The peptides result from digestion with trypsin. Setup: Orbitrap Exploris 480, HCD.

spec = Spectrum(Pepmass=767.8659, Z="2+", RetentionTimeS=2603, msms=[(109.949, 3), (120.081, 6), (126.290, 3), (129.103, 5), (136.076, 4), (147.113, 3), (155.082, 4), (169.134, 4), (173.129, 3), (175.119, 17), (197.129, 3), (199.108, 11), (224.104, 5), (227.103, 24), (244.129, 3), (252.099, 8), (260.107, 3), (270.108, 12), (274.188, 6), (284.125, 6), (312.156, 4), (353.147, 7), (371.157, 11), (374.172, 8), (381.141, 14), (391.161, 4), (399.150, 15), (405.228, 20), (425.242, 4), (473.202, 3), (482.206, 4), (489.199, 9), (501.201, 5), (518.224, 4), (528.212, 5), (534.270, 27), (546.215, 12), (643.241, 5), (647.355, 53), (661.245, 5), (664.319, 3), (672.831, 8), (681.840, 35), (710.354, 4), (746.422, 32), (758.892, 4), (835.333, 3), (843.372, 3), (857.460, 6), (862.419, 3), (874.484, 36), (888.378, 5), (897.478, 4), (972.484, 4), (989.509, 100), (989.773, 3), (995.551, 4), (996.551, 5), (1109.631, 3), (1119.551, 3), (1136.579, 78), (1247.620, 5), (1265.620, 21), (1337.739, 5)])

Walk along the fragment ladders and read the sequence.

Precursor m/z = 767.8659, charge = 2+, neutral mass = 1533.717 Da.

y series read C-terminus first; origin at water plus a proton (19.018):
y1 175.119: +156.101 = R
y2 274.188: +99.069 = V
y3 405.228: +131.040 = M
y4 534.270: +129.042 = E
y5 647.355: +113.085 = L/I
y6 746.422: +99.067 = V
y7 874.484: +128.062 = Q
y8 989.509: +115.025 = D
y9 1136.579: +147.070 = F
y10 1265.620: +129.041 = E
Last y ion to MH+: 269.10 = a gap, left open

The b ions, taken from the N-terminus, build up from a proton (1.007):
b(n) 270.108: +269.101 = a gap, left open
b(n) 399.150: +129.042 = E
b(n) 546.215: +147.065 = F
b(n) 661.245: +115.030 = D
b(n) 888.378: +227.133 = tentatively A + R, or L/I + N, or Q + V, order unknown

From these steps alone: {269.101}EFDQVLEMVR. Leu and Ile weigh the same, so both are written L.

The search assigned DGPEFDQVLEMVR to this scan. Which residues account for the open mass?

269.101 Da is DGP, whose residues add up to 269.101.
The whole peptide comes to 1533.713 Da, against 1533.717 measured.

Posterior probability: 99%
Matched peaks: 120.081 [F immonium], 155.082 [internal-GP], 175.119 [y1], 199.108 [internal-PE-CO], 227.103 [internal-PE], 252.099 [b3-H2O], 270.108 [b3], 274.188 [y2], 284.125 [internal-GPE], 371.157 [a4], 374.172 [internal-PEF], 381.141 [b4-H2O], 391.161 [internal-FDQ], 399.150 [b4], 405.228 [y3], 489.199 [internal-PEFD], 518.224 [a5], 528.212 [b5-H2O], 534.270 [y4], 546.215 [b5], 643.241 [b6-H2O], 647.355 [y5], 661.245 [b6], 672.831 [y11-H2O++], 681.840 [y11++], 710.354 [y12++], 746.422 [y6], 857.460 [y7-NH3], 874.484 [y7], 888.378 [b8], 972.484 [y8-NH3], 989.509 [y8], 1119.551 [y9-NH3], 1136.579 [y9], 1247.620 [y10-H2O], 1265.620 [y10]